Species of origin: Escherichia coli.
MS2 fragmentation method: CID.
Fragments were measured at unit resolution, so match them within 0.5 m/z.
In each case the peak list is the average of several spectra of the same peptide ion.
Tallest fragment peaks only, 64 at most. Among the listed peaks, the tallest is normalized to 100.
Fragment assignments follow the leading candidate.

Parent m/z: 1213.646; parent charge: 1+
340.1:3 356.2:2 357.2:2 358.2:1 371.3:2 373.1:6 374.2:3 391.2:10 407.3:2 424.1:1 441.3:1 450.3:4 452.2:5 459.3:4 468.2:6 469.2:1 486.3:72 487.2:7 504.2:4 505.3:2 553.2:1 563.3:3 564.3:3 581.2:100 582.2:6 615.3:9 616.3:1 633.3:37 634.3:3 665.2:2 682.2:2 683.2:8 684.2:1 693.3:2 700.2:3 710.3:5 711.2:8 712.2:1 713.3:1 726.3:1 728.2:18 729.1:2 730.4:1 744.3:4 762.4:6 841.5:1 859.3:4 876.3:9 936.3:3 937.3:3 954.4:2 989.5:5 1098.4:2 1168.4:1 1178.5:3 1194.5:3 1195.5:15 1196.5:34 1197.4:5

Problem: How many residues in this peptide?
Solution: It has 10 residues.

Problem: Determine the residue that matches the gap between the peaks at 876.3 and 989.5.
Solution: They sit 113.2 apart, and that matches leucine or isoleucine (L/I) (residue mass 113.1).

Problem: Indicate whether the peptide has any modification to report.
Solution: Yes. Modification(s): cyclisation to pyroglutamate on Q1.

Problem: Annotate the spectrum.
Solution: 486.3 [y4] | 487.2 [y4+i] | 581.2 [b5] | 582.2 [b5+i] | 615.3 [y5-18] | 633.3 [y5] | 634.3 [y5+i] | 710.3 [b6-18] | 728.2 [b6] | 729.1 [b6+i] | 762.4 [y6] | 876.3 [y7] | 989.5 [y8] | 1195.5 [precursor-18] | 1196.5 [precursor-17]

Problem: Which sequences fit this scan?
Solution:
1) Q[-17.0265]LLNEFPELK | very high

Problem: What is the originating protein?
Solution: Fe/S biogenesis protein NfuA (nfuA, P63020), residues 166 to 175.

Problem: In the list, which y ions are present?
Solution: y4, y5, y6, y7 and y8.

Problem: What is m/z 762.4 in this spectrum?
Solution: The peak at m/z 762.4 is y6: the last 6 residues (EFPELK), charge 1+.

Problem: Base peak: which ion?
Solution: The peak at m/z 581.2 is b5: the first 5 residues (QLLNE), charge 1+.